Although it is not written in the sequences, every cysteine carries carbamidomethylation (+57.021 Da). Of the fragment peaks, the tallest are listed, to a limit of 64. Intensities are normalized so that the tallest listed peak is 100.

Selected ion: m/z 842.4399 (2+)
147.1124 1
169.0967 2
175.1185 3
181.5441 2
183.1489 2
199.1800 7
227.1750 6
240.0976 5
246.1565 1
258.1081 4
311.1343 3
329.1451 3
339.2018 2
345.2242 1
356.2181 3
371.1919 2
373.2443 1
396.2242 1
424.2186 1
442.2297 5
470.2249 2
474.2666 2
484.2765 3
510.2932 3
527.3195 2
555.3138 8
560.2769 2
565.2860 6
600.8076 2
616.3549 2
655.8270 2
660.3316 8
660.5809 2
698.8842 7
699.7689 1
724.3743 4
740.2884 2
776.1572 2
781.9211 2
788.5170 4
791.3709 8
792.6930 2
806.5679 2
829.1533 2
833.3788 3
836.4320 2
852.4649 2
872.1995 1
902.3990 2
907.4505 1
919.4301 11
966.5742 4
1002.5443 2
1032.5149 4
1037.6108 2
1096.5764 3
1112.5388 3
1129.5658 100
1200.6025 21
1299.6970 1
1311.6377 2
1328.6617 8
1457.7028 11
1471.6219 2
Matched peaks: y1 at 175.1185 | y3 at 345.2242 | y4 at 474.2666 | y6 at 660.3316 | y7 at 791.3709 | y8 at 919.4301 | y9 at 1032.5149 | y10 at 1129.5658 | y10^2 at 565.2860 | y11 at 1200.6025 | y11^2 at 600.8076 | y12 at 1328.6617 | y13 at 1457.7028 | b2 at 227.1750 | b3 at 356.2181 | b4 at 484.2765 | b5 at 555.3138 | y8-NH3 at 902.3990 | y10-NH3 at 1112.5388 | y12-NH3 at 1311.6377 | y12-H2O^2 at 655.8270 | a2 at 199.1800 | a5 at 527.3195 | int AP at 169.0967 | int EQ-H2O at 240.0976 | int EQ at 258.1081 | int EQA-H2O at 311.1343 | int EQA at 329.1451 | int PIQ at 339.2018 | int IEQ at 371.1919 | int IEQA at 442.2297
Assignment: LIEQAPIQMGEEAVR
Estimated confidence: 99%
Modified residues: none
Molecular formula: C72H122N20O24S
Calculated mass: 1682.8662 Da
Precursor mass error: -0.5 ppm
Backbone bonds with an ion: 11 of 14
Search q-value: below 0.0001

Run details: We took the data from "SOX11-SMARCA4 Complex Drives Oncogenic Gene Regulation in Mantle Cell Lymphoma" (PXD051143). The sample comes from Homo sapiens. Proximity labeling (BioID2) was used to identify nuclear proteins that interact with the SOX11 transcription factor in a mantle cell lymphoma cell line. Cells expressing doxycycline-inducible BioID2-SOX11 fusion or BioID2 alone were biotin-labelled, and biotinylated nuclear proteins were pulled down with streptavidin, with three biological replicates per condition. The protein sample was treated with trypsin for digestion. Fragmentation by HCD; spectra measured on Orbitrap Fusion Lumos.